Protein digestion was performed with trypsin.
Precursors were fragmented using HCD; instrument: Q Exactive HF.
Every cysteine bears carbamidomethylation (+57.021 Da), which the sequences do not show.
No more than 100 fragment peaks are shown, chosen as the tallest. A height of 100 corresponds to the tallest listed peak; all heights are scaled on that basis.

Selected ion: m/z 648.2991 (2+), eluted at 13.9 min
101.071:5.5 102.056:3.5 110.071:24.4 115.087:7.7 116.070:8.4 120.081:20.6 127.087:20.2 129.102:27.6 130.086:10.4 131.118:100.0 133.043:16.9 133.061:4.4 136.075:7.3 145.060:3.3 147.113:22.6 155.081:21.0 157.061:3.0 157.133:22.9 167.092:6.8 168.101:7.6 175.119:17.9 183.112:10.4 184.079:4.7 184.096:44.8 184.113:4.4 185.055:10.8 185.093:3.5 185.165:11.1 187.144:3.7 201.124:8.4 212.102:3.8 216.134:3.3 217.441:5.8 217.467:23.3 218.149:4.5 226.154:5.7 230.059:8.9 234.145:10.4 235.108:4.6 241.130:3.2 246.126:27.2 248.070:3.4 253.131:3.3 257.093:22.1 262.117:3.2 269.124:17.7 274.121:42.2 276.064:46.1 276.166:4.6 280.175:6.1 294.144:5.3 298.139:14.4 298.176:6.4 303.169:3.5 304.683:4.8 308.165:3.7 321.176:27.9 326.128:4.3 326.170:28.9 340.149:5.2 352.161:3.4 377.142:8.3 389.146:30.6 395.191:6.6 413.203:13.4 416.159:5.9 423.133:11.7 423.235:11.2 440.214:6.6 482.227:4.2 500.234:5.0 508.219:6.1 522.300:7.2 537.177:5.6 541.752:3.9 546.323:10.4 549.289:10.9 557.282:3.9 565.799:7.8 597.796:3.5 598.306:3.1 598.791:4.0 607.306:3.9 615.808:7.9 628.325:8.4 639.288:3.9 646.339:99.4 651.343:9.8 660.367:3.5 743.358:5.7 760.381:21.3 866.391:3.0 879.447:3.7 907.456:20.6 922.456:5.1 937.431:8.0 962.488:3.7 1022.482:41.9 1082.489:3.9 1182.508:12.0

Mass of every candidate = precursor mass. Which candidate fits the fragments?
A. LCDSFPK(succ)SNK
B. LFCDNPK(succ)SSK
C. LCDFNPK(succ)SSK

LCDFNPK(succ)SSK, listed as C. How many b and y ions does each candidate match? 6 for A, 7 for B and 11 for C.

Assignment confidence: 0.99
Assignments:
120.081 → immonium F
129.102 → y1-H2O
130.086 → y1-NH3
133.043 → immonium C(cam)
147.113 → y1
216.134 → y2-H2O
234.145 → y2
246.126 → a2
274.121 → b2
303.169 → y3-H2O
321.176 → y3
377.142 → int(DFN)
389.146 → b3
395.191 → int(PK(succ)S-H2O)
413.203 → int(PK(succ)S)
423.133 → int(CDF)
440.214 → int(NPK(succ))
500.234 → int(PK(succ)SS)
537.177 → int(CDFN)
549.289 → y4
628.325 → y5-H2O
639.288 → precursor-H2O++
646.339 → y5
743.358 → y6-NH3
760.381 → y6
907.456 → y7
1022.482 → y8
1182.508 → y9